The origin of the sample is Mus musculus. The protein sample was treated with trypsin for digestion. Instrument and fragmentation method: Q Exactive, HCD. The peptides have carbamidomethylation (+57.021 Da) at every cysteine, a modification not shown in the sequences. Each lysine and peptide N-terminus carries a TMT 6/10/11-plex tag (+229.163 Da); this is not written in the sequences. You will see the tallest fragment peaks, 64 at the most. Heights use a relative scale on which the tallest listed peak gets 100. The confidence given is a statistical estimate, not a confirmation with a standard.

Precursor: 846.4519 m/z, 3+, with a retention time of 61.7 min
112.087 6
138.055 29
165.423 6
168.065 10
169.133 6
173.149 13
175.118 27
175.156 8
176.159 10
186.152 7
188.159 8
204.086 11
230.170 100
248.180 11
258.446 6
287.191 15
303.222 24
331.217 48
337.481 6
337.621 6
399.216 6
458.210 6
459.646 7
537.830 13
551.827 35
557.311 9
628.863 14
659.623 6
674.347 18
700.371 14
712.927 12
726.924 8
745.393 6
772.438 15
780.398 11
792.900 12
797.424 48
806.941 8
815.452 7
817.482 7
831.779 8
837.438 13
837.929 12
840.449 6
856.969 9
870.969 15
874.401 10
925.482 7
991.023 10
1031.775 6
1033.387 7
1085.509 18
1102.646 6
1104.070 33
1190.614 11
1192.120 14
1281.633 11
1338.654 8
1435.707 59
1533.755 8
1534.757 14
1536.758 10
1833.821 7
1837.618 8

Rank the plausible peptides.
TPESTKPGPVCQPPVSQNR [99%]

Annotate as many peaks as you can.
mz,ion
230.170,intact tag
1435.707,y(13)
797.424,y(7)
331.217,b(1)
551.827,b(6) 2+
1104.070,y(18) 2+
175.118,y(1)
303.222,a(1)
1085.509,y(9)
772.438,int(PESTK)
870.969,b(12) 2+
628.863,b(8) 2+
700.371,y(6)
1281.633,y(11)
780.398,y(7)-NH3
991.023,y(16) 2+
557.311,b(3)
1338.654,y(12)
806.941,b(11) 2+
726.924,b(10) 2+
925.482,y(8)
745.393,b(5)
840.449,precursor-H2O 3+
1102.646,b(6)
399.216,y(7) 2+
112.087,immonium R-NH3

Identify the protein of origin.
Ankyrin repeat domain-containing protein 40 (Ankrd40, Q5SUE8), residues 195 to 213.

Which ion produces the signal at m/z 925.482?
Peak m/z 925.482 -> y(8): the last 8 residues (QPPVSQNR), charge 1+.